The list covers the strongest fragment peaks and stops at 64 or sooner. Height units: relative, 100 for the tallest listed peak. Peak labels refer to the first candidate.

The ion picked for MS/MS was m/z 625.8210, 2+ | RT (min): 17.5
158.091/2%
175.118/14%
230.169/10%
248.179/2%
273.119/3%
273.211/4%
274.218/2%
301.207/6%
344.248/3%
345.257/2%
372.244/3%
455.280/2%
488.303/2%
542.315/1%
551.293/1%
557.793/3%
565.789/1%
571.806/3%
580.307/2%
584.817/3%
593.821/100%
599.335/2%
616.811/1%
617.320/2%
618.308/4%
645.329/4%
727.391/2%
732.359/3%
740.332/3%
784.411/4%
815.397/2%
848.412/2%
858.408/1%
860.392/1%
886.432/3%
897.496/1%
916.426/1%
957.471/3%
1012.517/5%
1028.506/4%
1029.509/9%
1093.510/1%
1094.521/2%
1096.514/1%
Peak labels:
y1	175.118
y6	645.329
y7	732.359
b1	301.207
b2	372.244
b7	848.412
y1-NH3	158.091
y2-NH3	273.119
y8-CH4SO	815.397
y9-CH4SO	886.432
b3-CH4SO	455.280
b4-CH4SO	542.315
b5-CH4SO	599.335
b6-CH4SO	727.391
b7-CH4SO	784.411
b8-CH4SO	897.496
b9-CH4SO	1012.517
a1	273.211
a2	344.248
precursor-CH4SO++	593.821
precursor-H2O++	616.811
whole tag	230.169
Peptide call: [TMT6plex]-AAM[Oxidation]SGQGIDR
Estimated probability: 0.99
Lower-ranked matches: -
Elemental formula: C47[13C]4H88N15[15N]O18S
Error: -1.1 ppm
Backbone bonds with an ion: 6 of 9
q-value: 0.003
Protein: Palmitoyl thioesterase CPT1C (Cpt1c, Q8BGD5)
Position in protein: 641-650
Organism: Mus musculus
Order taken from the database: G5-G7, I8-D9

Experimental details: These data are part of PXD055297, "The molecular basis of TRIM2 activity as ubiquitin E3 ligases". The study covers Homo sapiens and Mus musculus. Conditions of this sample: method: TMT isobaric labelling, high pH reversed-phase fractionation, nanoLC-MS/MS DDA; fraction: fraction 7. Protease for the digest: trypsin. The peptide ions were fragmented by HCD.